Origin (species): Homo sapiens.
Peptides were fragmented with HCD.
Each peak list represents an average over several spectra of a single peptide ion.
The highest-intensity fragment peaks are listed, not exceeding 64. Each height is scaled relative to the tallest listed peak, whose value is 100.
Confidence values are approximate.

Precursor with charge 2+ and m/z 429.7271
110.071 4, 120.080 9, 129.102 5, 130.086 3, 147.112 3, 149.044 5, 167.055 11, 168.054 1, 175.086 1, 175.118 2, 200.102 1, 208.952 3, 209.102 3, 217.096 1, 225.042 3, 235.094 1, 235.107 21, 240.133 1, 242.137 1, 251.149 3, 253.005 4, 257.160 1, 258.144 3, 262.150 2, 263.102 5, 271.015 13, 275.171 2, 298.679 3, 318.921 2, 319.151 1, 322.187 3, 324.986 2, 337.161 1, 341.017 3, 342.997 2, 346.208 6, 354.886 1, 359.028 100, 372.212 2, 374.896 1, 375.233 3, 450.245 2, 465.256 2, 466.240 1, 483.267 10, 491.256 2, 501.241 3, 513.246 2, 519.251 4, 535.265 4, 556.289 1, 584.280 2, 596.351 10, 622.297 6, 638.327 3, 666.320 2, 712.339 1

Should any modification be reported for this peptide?
Negative.

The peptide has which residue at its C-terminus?
It is lysine (K).

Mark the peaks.
y1 (147.11); y2 (275.17); y3 (346.21); y4 (483.27); y4²⁺ (242.14); y5 (596.35); y5²⁺ (298.68); y6²⁺ (372.21); b2 (263.10); b4 (513.25); b5 (584.28); b6 (712.34); y1-H2O (129.10); y1-NH3 (130.09); y2-H2O (257.16); y2-NH3 (258.14); y4-H2O (465.26); y4-NH3 (466.24); a2 (235.11); a5 (556.29); internal LHA (322.19); internal HAQ (337.16); internal LHAQ (450.25); immonium H (110.07); immonium F (120.08)

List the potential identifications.
DFLHAQK
Confidence in the match: very strong

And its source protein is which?
Protein-arginine deiminase type-3 (PADI3, Q9ULW8), residues 448 to 454.

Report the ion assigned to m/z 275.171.
The signal at m/z 275.171 corresponds to y2, namely the last 2 residues (QK), charge 1+.

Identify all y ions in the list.
y1, y2, y3, y4, y5 and y6.